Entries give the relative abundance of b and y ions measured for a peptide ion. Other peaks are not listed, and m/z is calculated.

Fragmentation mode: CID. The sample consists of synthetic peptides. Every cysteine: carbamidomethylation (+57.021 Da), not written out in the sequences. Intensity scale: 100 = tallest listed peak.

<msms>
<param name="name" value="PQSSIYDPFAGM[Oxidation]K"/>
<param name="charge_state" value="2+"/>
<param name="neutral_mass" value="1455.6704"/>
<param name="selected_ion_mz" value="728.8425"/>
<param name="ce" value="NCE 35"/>
<mz_values>226.1186 294.1482 313.1506 351.1697 400.1827 422.2068 472.7128 513.2667 529.2548 569.2752 572.7708 616.2868 666.3279 676.3301 680.3161 781.3549 791.3570 888.4098 944.4182 1035.4781 1057.5023 1106.5153 1144.5343 1163.5367 1231.5664 1310.5721 1359.6249</mz_values>
<intensity_values>8 4 12 5 7 4 1 14 2 12 5 6 100 14 2 21 60 2 45 6 10 5 18 2 39 7 1</intensity_values>
<ion>"b2" "y2" "b3" "y3" "b4" "y4" "y8++" "b5" "y9++" "y5" "y10++" "y11++" "y6" "b6" "y12++" "y7" "b7" "b8" "y8" "b9" "y9" "b10" "y10" "b11" "y11" "b12" "y12"</ion>
</msms>

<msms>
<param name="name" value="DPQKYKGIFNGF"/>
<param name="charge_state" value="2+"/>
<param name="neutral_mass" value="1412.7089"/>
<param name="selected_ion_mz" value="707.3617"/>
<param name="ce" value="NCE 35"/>
<mz_values>465.7558 469.2405 484.2191 539.2900 596.3115 597.3031 601.3218 624.8222 632.3038 649.8482 654.3246 760.3988 782.4196 930.5043 945.4828 1073.5779 1077.5728</mz_values>
<intensity_values>2 2 2 3 4 1 4 8 5 100 3 2 3 5 8 5 3</intensity_values>
<ion>"b8++" "b4" "y4" "b9++" "b10++" "y5" "y10++" "b11++" "b5" "y11++" "y6" "b6" "y7" "b8" "y8" "y9" "b9"</ion>
</msms>

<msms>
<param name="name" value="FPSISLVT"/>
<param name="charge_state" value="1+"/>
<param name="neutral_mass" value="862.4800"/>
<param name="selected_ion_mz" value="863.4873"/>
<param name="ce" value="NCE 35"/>
<mz_values>332.1605 419.2500 445.2445 532.2766 619.3661 645.3607 716.4189 744.4291</mz_values>
<intensity_values>2 3 5 6 1 35 28 100</intensity_values>
<ion>"b3" "y4" "b4" "b5" "y6" "b6" "y7" "b7"</ion>
</msms>

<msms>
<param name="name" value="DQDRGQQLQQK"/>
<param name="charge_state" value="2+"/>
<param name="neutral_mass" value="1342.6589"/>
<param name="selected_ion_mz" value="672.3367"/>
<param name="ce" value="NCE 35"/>
<mz_values>244.0928 275.1714 359.1198 386.7192 471.2254 493.2805 515.2208 516.3140 535.2547 550.7940 572.2423 599.2840 614.8233 644.3726 700.3009 772.4312 828.3595 829.4526 941.4435 985.5538 1069.5021 1197.5607</mz_values>
<intensity_values>4 6 2 5 10 24 5 9 11 12 5 13 100 12 11 2 17 8 23 2 35 14</intensity_values>
<ion>"b2" "y2" "b3" "y6++" "b8++" "y8++" "b4" "y4" "b9++" "y9++" "b5" "b10++" "y10++" "y5" "b6" "y6" "b7" "y7" "b8" "y8" "b9" "b10"</ion>
</msms>

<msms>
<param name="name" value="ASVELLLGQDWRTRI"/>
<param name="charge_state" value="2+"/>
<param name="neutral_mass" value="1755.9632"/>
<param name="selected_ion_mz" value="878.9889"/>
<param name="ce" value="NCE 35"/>
<mz_values>500.2715 516.2727 613.3555 629.3568 685.8988 726.4396 731.4311 783.4611 799.9543 813.4415 843.4703 846.4581 1026.5466 1031.5381 1368.7271</mz_values>
<intensity_values>8 8 12 15 31 8 100 8 8 46 8 12 12 8 4</intensity_values>
<ion>"b5" "y8++" "b6" "y10++" "y11++" "b7" "y5" "b8" "y13++" "b14++" "y14++" "y6" "b10" "y8" "b12"</ion>
</msms>

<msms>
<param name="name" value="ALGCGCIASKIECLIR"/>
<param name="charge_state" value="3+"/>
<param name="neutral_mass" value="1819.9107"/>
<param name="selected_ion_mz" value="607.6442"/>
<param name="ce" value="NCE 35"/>
<mz_values>185.1284 509.7440 545.3079 561.3177 566.2861 630.8074 681.8652 690.3604 710.8227 767.3647 790.3913 803.4444 818.9020 823.9068</mz_values>
<intensity_values>2 3 2 3 1 1 1 4 14 2 8 2 100 1</intensity_values>
<ion>"b2" "b10++" "y9++" "y4" "b11++" "b12++" "y11++" "y5" "b13++" "b14++" "y13++" "y6" "y14++" "b15++"</ion>
</msms>

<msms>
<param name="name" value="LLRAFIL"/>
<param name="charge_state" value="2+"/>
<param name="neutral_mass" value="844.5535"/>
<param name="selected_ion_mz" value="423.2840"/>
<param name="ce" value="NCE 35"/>
<mz_values>132.1019 227.1754 245.1860 301.1947 310.2000 357.7367 383.2765 392.2544 454.3136 463.2915 601.3820 619.3926 714.4661 732.4767</mz_values>
<intensity_values>18 5 13 2 1 35 5 2 2 2 27 13 100 2</intensity_values>
<ion>"y1" "b2" "y2" "b5++" "y5++" "b6++" "b3" "y3" "b4" "y4" "b5" "y5" "b6" "y6"</ion>
</msms>